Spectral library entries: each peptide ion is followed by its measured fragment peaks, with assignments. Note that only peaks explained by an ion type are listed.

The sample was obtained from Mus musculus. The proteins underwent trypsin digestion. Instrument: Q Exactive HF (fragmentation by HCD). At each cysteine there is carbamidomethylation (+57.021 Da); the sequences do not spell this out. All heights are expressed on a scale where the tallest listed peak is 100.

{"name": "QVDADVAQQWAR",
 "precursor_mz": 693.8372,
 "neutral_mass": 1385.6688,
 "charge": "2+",
 "moz": [158.092,159.076,175.118,187.071,200.139,210.123,211.107,228.134,246.155,302.097,325.148,326.133,343.162,397.169,432.232,511.214,512.195,560.290,684.835,688.352,759.386,858.454,937.424,973.485,1044.526,1123.528,1159.542],
 "intensity": [15.73,10.80,100.00,19.70,72.17,18.55,20.89,16.86,16.14,41.51,24.93,36.38,11.17,18.29,13.02,18.40,29.29,15.82,17.77,26.45,88.17,61.31,17.00,42.91,30.66,13.91,92.59],
 "annotation": ["y1-NH3","int DA-CO","y1","int DA","a2","b2-H2O","b2-NH3","b2","y2","int DAD","b3-H2O","b3-NH3","b3","b4-NH3","y3","b5-H2O","b5-NH3","y4","p-H2O++","y5","y6","y7","b9-H2O","y8","y9","b10-H2O","y10"]}
Match probability: 99%

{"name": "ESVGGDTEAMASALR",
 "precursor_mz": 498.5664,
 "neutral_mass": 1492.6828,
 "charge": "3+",
 "moz": [158.092,159.076,169.097,175.091,175.119,187.107,189.087,199.071,203.084,217.080,230.076,231.097,271.176,288.202,298.139,329.144,331.123,355.161,359.240,412.181,446.271,517.308,628.256,648.348,719.387,757.295,828.337,848.432],
 "intensity": [14.18,7.06,10.74,14.20,54.83,37.62,8.37,14.78,7.70,13.93,7.26,8.69,15.70,9.48,11.33,5.80,7.82,6.59,15.56,5.72,63.28,100.00,12.34,47.68,37.30,5.42,4.95,7.17],
 "annotation": ["y1-NH3","int AS","int SV-H2O","int AM-CO","y1","int SV","a2","b2-H2O","int AM","b2","int GGD","int TE","y2-NH3","y2","b3-H2O","int VGGD","int GGDT","b4-H2O","y3","b5-H2O","y4","y5","b7-H2O","y6","y7","b8-H2O","b9-H2O","y8"]}
Match probability: 99%

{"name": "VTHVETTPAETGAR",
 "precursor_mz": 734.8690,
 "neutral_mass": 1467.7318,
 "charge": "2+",
 "moz": [158.092,175.118,201.123,209.139,237.134,239.113,320.171,338.181,348.166,366.175,404.222,409.255,437.249,467.223,566.291,634.810,685.336,701.354,802.405,903.448,1014.478,1032.491,1131.558,1268.606],
 "intensity": [3.67,24.29,6.63,29.31,26.19,16.21,31.95,75.59,9.07,6.58,15.93,10.58,18.70,2.97,7.79,23.13,6.17,43.58,17.97,36.35,10.93,100.00,63.55,2.87],
 "annotation": ["y1-NH3","y1","b2","int HV-CO","int HV","int TH","b3-H2O","b3","int HVE-H2O","int HVE","y4","a4","b4","int THVE","b5","y12++","y13++","y7","y8","y9","y10-H2O","y10","y11","y12"]}
Match probability: 99%

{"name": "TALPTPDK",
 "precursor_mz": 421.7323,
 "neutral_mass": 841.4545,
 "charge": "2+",
 "moz": [129.102,130.086,145.097,147.112,157.133,171.112,173.092,181.097,183.149,185.091,185.128,199.107,211.143,213.086,244.128,262.139,268.164,279.149,286.175,314.134,341.182,359.191,411.185,442.227,460.238,539.281,557.291,670.375,741.408],
 "intensity": [13.51,9.68,69.09,22.57,51.17,6.68,66.41,3.69,2.92,3.65,7.82,9.17,2.29,10.57,2.38,17.32,1.92,9.67,2.21,2.20,8.19,100.00,4.54,7.36,13.92,12.45,30.83,12.74,2.94],
 "annotation": ["y1-H2O","y1-NH3","a2","y1","int AL-CO","int PT-CO","b2","int PT-H2O","int LP-CO","int PD-CO","int AL","int PT","int LP","int PD","y2-H2O","y2","b3-H2O","y5++","b3","int TPD","y3-H2O","y3","int PTPD","y4-H2O","y4","y5-H2O","y5","y6","y7"]}
Match probability: 99%